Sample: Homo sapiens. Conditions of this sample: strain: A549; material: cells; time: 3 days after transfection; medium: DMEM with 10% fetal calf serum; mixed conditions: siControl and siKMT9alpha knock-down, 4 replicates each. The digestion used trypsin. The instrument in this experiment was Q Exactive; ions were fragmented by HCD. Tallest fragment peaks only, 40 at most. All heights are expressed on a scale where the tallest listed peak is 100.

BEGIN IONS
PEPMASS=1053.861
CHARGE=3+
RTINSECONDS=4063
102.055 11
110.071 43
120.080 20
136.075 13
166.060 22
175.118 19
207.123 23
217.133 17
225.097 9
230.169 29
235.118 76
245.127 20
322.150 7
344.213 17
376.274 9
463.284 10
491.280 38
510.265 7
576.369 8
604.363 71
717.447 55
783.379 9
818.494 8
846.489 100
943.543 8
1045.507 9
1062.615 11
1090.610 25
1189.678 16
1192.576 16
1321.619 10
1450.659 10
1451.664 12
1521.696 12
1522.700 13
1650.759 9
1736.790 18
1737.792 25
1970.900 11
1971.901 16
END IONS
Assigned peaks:
y1 +R: 175.118
y4 +YAT: 510.265
y6 +C(cam)I: 783.379
y8 +YV: 1045.507
y9 +F: 1192.576
y10 +E: 1321.619
y11 +E: 1450.659
y12 +A: 1521.696
y14 +SQ: 1736.790
y16 +PH: 1970.900
b1 +(tmt)-N: 344.213
b2 +F: 491.280
b3 +L: 604.363
b4 +I: 717.447
b5 +E: 846.489
b6 +P: 943.543
b7 +F: 1090.610
b8 +V: 1189.678
a2: 463.284
a3: 576.369
a5: 818.494
a7: 1062.615
PH-CO internal: 207.123
PF-CO internal: 217.133
HS internal: 225.097
PH internal: 235.118
PF internal: 245.127
PHS internal: 322.150
imm E: 102.055
imm H: 110.071
imm F: 120.080
imm Y: 136.075
whole tag: 230.169
y11 M+1: 1451.664
y12 M+1: 1522.700
y14 M+1: 1737.792
y16 M+1: 1971.901
First choice: (tmt)-NFLIEPFVPHSQAEEFYVC(cam)IYATR (high)
Formula: C145[13C]4H216N33[15N]O40S | Matched intensity: 95% | Taxon: Homo sapiens | Observed mass: 3158.561 Da | Order not fixed by the main ion series: P9-H10, S11-Q12, Y17-V18, C19-I20, Y21-T23